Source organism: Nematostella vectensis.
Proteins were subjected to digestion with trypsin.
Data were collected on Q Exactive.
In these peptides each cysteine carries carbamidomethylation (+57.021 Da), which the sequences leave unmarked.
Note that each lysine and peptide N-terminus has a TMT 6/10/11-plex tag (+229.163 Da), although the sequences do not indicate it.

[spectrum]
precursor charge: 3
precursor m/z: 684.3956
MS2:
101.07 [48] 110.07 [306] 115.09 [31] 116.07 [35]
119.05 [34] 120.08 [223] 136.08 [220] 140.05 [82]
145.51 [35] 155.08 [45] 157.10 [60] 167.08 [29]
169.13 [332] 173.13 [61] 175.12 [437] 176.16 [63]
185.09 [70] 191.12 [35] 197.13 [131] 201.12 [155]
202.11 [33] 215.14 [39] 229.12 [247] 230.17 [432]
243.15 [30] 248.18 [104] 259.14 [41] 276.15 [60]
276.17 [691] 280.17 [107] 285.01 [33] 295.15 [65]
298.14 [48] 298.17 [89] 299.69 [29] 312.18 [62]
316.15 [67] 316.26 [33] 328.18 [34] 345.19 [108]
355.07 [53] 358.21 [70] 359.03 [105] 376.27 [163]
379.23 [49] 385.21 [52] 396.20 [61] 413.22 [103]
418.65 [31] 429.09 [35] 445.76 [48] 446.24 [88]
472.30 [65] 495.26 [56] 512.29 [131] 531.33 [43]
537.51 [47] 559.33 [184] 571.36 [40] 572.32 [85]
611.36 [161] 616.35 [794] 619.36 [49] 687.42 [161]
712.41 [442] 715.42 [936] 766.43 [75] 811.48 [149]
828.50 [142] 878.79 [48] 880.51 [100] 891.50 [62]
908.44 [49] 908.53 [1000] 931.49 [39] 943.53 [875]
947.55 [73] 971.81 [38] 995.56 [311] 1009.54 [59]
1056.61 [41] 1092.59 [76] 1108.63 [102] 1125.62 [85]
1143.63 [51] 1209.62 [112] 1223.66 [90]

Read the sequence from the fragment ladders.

The precursor, m/z 684.3956 with charge state 3+, has neutral mass 2050.165 Da.

Take water plus a proton (19.018) as the start and read the y series from the C-terminus:
y1 175.12: +156.10 = R
y2 312.18: +137.06 = H
y3 413.22: +101.04 = T
y4 512.29: +99.07 = V
y5 611.36: +99.07 = V
y6 712.41: +101.05 = T
y7 811.48: +99.07 = V
y8 908.53: +97.05 = P
y9 995.56: +87.03 = S
y10 1108.63: +113.07 = L/I
y11 1223.66: +115.03 = D
The whole peptide (MH+) lies 827.51 above the last y ion, matching an open gap

The b ladder begins at 1.007 (a proton) and is read from the N-terminus:
b1 345.19: +344.18 = D with the terminal +229.16
b2 446.24: +101.05 = T
b3 559.33: +113.09 = L/I
b4 616.35: +57.02 = G
b5 715.42: +99.07 = V
b6 828.50: +113.08 = L/I
b7 943.53: +115.03 = D
b8 1056.61: +113.08 = L/I
b9 1143.63: +87.02 = S

The matched peptide reads DTLGVIDLSPVTVVTHR and has a calculated mass of 2050.163 Da. Caveat: nothing in these steps tells L from I.

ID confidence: almost certain
Peaks accounted for: y8 908.53; b5 715.42; b7 943.53; b4 616.35; y6 712.41; y1 175.12; intact tag 230.17; internal PV-CO 169.13; y9 995.56; immonium H 110.07; internal ID 229.12; b3 559.33; y5 611.36; a5 687.42; internal LS 201.12; y7 811.48; b6 828.50; y4 512.29; internal PV 197.13; b1 345.19; internal LSP-H2O 280.17; y3 413.22; y10 1108.63; y11 1223.66; internal LSP 298.17; b2 446.24; internal SP 185.09; internal DLS 316.15; y2-NH3 295.15; y8-NH3 891.50; y2 312.18; y3-NH3 396.20; internal LS-CO 173.13; internal GV 157.10; y4-NH3 495.26; internal GVID 385.21; b9 1143.63; internal DLS-H2O 298.14; y8-H2O++ 445.76; a3 531.33; b8 1056.61; internal TL 215.14; internal VID 328.18; internal SP-H2O 167.08